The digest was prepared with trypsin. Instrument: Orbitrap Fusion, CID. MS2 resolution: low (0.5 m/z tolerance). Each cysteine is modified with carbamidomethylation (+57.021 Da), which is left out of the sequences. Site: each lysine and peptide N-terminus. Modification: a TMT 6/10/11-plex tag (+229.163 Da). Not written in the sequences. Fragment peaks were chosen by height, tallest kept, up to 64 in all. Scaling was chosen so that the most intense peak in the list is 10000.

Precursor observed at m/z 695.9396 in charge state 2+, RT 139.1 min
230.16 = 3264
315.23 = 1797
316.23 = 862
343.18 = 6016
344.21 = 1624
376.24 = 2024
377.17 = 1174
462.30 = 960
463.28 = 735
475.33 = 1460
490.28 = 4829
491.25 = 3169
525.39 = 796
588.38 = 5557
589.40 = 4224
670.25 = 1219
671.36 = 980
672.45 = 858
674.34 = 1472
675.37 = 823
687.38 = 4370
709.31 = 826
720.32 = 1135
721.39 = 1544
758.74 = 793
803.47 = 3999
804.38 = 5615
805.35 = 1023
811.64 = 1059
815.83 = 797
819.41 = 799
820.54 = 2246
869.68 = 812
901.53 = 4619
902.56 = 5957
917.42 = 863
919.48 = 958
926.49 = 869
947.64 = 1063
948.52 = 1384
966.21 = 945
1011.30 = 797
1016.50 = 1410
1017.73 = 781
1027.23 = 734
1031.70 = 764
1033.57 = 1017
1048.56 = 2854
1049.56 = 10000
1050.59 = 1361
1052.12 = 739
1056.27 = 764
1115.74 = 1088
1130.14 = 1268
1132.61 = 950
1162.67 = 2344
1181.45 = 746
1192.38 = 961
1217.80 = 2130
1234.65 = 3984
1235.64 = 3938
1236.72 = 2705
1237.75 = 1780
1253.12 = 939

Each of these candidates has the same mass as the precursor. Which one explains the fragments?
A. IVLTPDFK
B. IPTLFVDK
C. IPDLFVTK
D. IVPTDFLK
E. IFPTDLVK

Choose E, IFPTDLVK.

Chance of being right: 99%
Ions assigned:
| m/z | ion |
|---|---|
| 376.24 | y1 +K |
| 475.33 | y2 +V |
| 588.38 | y3 +L |
| 804.38 | y5 +TD |
| 901.53 | y6 +P |
| 1048.56 | y7 +F |
| 343.18 | b1 +I |
| 490.28 | b2 +F |
| 803.47 | b5 +PTD |
| 1031.70 | y7-NH3 |
| 315.23 | a1 |
| 462.30 | a2 |
| 687.38 | parent-H2O²⁺ |
| 805.35 | y5 M+1 |